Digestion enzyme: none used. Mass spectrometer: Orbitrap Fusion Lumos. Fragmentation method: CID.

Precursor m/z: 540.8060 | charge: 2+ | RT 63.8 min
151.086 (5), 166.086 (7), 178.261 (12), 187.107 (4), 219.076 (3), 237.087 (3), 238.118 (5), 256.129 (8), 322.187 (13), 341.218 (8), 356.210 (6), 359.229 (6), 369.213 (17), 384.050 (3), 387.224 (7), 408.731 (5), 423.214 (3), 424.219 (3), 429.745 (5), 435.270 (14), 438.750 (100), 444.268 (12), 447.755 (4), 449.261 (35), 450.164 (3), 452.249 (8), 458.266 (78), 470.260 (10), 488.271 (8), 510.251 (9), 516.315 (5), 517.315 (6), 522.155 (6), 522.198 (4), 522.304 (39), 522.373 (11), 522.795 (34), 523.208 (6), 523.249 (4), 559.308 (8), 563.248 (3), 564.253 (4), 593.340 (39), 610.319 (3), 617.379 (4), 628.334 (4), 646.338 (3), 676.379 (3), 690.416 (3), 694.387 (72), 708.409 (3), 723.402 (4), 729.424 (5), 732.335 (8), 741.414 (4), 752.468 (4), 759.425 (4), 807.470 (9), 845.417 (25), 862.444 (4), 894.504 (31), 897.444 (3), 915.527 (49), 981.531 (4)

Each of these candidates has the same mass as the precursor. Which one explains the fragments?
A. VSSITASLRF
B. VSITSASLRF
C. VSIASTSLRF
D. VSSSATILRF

Answer: A
Match counts for b and y ions: 18 for A, 15 for B, 13 for C and 12 for D.

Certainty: confident
Peak identities:
  438.750 y8-H2O²⁺
  458.266 b9²⁺
  694.387 y6
  915.527 b9
  522.304 y4
  593.340 y5
  449.261 b9-H2O²⁺
  894.504 y8
  369.213 b4-H2O
  435.270 y3
  322.187 y2
  470.260 b5-H2O
  807.470 y7
  559.308 b6
  488.271 b5
  256.129 b3-H2O
  166.086 y1
  387.224 b4
  359.229 a4
  981.531 y9
  187.107 b2
  628.334 b7-H2O
  741.414 b8-H2O
  447.755 y8²⁺
  759.425 b8
  676.379 y6-H2O
  646.338 b7